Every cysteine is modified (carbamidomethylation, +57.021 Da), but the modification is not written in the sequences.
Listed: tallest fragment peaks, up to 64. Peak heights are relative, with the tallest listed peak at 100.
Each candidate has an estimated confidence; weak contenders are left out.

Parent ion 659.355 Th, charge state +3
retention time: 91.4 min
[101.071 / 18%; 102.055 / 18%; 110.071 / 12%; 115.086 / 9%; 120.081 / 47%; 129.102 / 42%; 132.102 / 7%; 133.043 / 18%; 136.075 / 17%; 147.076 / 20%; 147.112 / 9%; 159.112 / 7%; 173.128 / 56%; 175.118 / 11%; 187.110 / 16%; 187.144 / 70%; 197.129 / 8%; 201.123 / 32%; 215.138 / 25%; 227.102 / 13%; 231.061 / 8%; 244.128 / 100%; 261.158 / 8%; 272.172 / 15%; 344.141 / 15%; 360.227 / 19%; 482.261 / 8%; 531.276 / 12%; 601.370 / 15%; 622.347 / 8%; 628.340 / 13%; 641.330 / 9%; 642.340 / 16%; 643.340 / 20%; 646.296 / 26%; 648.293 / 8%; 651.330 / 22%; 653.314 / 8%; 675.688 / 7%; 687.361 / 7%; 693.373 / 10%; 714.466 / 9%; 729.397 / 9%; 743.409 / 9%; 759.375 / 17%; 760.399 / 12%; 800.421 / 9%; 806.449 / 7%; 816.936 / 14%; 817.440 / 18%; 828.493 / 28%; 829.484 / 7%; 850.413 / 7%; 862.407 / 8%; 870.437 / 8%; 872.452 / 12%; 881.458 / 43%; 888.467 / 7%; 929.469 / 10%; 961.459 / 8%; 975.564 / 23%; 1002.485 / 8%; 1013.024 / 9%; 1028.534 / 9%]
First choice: TLEFLEHAFSVDKQIAK
Estimated probability: 90%
Mods: none; Elemental formula: C91H142N22O27; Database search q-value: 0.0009
Fragment ions: y1 147.112, y11²⁺ 622.347, y13²⁺ 743.409, y14²⁺ 816.936, y15²⁺ 881.458, b2 215.138, b7 870.437, b13²⁺ 759.375, y1-H2O 129.102, y2-NH3 201.123, y15-H2O²⁺ 872.452, b2-H2O 197.129, a2 187.144, imm(Q) 101.071, imm(E) 102.055, imm(H) 110.071, imm(F) 120.081, y14²⁺ 13C 817.440

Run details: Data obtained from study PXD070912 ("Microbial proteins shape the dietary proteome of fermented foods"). Conditions of this sample: material: tempeh; extract: SDS lysate, S-Trap tryptic peptides. Enzyme used for proteolysis: trypsin. The instrument in this experiment was Orbitrap Exploris 480; ions were fragmented by HCD.